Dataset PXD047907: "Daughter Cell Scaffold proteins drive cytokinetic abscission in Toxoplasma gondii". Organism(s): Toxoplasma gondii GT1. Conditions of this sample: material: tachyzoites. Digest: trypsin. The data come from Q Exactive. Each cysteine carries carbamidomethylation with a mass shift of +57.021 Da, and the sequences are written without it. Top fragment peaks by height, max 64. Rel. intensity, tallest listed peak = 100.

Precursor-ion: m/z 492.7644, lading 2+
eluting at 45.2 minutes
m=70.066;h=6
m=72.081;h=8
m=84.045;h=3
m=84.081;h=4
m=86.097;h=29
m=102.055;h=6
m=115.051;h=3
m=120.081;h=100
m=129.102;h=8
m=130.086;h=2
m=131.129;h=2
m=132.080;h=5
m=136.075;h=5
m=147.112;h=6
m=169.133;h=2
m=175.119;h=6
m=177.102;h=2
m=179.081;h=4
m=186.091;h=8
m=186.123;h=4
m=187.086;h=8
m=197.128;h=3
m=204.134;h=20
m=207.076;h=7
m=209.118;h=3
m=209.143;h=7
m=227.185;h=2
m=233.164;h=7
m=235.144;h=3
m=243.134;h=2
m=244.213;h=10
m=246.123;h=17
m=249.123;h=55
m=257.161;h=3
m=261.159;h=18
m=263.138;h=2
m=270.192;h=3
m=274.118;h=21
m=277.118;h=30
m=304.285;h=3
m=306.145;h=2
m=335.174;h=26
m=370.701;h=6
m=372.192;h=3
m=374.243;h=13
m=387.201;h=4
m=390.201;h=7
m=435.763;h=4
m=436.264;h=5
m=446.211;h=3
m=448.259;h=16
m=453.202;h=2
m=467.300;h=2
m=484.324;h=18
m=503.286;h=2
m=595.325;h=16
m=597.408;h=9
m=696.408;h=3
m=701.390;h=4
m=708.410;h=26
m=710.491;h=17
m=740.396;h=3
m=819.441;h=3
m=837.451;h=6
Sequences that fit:
* FELFLMGK (very high, 99%)
PTMs: none | Mass error: -0.8 ppm | Share of listed intensity explained: 65% | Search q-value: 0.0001 | Organism: Toxoplasma gondii | Residues the ladder does not order: none
Identified fragments: 84.05 is imm E-H2O; 84.08 is imm K-NH3; 86.10 is imm L/I; 102.06 is imm E; 120.08 is imm F; 129.10 is y1-H2O; 130.09 is y1-NH3; 147.11 is y1; 186.12 is y2-H2O; 204.13 is y2; 233.16 is internal-LF-CO; 243.13 is internal-EL; 249.12 is a2; 261.16 is internal-LF; 277.12 is b2; 335.17 is y3; 372.19 is b3-H2O; 374.24 is internal-LFL; 390.20 is b3; 448.26 is y4; 503.29 is internal-ELFL; 595.33 is y5; 708.41 is y6; 819.44 is y7-H2O; 837.45 is y7